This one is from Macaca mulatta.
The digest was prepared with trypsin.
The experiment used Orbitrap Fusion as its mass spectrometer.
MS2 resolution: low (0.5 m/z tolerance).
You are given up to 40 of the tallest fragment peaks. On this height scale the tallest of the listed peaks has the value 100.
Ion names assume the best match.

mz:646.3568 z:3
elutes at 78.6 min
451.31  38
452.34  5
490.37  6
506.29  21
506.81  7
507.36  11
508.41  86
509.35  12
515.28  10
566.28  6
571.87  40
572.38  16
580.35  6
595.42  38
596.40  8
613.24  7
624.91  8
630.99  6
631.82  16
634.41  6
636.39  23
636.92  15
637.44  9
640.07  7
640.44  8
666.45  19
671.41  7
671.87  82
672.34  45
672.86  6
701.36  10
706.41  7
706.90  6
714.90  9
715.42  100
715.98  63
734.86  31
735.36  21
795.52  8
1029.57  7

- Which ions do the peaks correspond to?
  y1 +K[+304.2071] = 451.31; y2 +G = 508.41; y3 +S = 595.42; y4 +A = 666.45; y5 +E = 795.52; b6 = 1029.57; b6^2+ = 515.28; b7^2+ +I = 571.87; b9^2+ +EA = 671.87; b10^2+ +S = 715.42; y2-H2O = 490.37; b6-H2O^2+ = 506.29; b10-H2O^2+ = 706.41; b11-H2O^2+ = 734.86; y9^2+ or b8^2+ = 636.39; prec-H2O^3+ = 640.44; y1 M+1 = 452.34; y2 M+1 = 509.35; y3 M+1 = 596.40

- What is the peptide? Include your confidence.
  [+304.2071]-EMTVTYIEASGK[+304.2071] - 99%